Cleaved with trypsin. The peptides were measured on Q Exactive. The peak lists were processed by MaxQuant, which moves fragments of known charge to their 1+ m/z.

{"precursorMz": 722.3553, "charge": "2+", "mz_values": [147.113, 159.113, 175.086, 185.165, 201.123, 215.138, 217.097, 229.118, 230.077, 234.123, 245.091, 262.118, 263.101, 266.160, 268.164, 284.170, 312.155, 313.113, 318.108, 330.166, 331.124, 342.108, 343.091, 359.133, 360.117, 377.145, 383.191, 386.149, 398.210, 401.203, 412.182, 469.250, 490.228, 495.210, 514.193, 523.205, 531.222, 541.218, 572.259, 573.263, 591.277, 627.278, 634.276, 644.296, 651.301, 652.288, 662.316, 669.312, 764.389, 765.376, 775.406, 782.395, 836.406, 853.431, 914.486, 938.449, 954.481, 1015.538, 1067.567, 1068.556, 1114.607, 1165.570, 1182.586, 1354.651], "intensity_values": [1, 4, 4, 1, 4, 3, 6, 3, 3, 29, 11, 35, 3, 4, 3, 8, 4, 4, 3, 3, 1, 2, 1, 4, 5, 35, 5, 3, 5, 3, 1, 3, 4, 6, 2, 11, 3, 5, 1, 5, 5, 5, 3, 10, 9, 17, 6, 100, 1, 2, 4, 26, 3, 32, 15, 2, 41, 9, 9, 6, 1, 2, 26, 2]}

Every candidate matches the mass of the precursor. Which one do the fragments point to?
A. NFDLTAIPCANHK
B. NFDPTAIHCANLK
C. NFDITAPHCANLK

Result: A, NFDLTAIPCANHK. How many b and y ions match? 16 for A, 5 for B and 11 for C.

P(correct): 0.99
Labelled peaks:
| m/z | ion |
|---|---|
| 147.113 | y1+ |
| 284.170 | y2+ |
| 398.210 | y3+ |
| 469.250 | y4+ |
| 572.259 | y5+ |
| 669.312 | y6+ |
| 782.395 | y7+ |
| 853.431 | y8+ |
| 954.481 | y9+ |
| 1067.567 | y10+ |
| 1182.586 | y11+ |
| 262.118 | b2+ |
| 377.145 | b3+ |
| 490.228 | b4+ |
| 591.277 | b5+ |
| 662.316 | b6+ |
| 266.160 | y2-H2O+ |
| 652.288 | y6-NH3+ |
| 765.376 | y7-NH3+ |
| 383.191 | y7-NH3++ |
| 836.406 | y8-NH3+ |
| 1165.570 | y11-NH3+ |
| 245.091 | b2-NH3+ |
| 359.133 | b3-H2O+ |
| 360.117 | b3-NH3+ |
| 573.263 | b5-H2O+ |
| 644.296 | b6-H2O+ |
| 234.123 | a2+ |
| 201.123 | internal DL-CO |
| 215.138 | internal LT |
| 229.118 | internal DL |
| 263.101 | internal FD |
| 312.155 | internal DLT-H2O |
| 330.166 | internal DLT |
| 386.149 | internal PCAN |
| 401.203 | internal DLTA |
| 523.205 | internal PCANH |